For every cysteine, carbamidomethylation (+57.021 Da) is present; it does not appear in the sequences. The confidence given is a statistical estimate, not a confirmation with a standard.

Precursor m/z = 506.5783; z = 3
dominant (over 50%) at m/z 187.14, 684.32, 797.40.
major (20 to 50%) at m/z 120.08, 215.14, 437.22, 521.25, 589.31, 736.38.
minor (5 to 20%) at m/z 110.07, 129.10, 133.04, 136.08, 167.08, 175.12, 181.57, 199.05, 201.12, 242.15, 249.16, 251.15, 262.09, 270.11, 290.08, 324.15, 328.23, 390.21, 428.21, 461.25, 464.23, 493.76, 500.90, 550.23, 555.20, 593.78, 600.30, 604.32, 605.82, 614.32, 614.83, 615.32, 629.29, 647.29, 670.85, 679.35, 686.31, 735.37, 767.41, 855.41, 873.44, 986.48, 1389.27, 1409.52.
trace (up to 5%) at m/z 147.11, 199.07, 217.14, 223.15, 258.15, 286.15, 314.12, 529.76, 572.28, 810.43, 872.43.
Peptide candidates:
#1 CEELLHFQASQR - near certain, 99%
PTMs: only the fixed ones
Elemental formula: C64H100N20O21S
Intensity explained: 32%
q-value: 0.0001
From protein: NF-kappa-B essential modulator (IKBKG, Q9Y6K9)
Position in protein: 76-87
Residues the ladder does not order: E3-L4, S10-Q11
Matched peaks: 175.12 y1, 390.21 y3, 461.25 y4, 589.31 y5, 736.38 y6, 873.44 y7, 437.22 y7^2+, 493.76 y8^2+, 614.83 y10^2+, 679.35 y11^2+, 290.08 b2, 286.15 y2-NH3, 572.28 y5-NH3, 428.21 y7-H2O^2+, 605.82 y10-H2O^2+, 133.04 a1, 262.09 a2, 500.90 prec-NH3^3+, 110.07 Imm-H, 120.08 Imm-F

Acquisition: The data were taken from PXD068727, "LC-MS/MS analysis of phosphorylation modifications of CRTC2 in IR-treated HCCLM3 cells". The sample under study is from Homo sapiens. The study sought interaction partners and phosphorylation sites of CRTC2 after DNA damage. Experimental condition: strain: HCCLM3; material: cells; treatment: ionizing irradiation; extract: CRTC2 pull-down, tryptic digest. The digesting enzyme was trypsin. Peptides were fragmented with HCD and the spectra were recorded on Orbitrap Eclipse.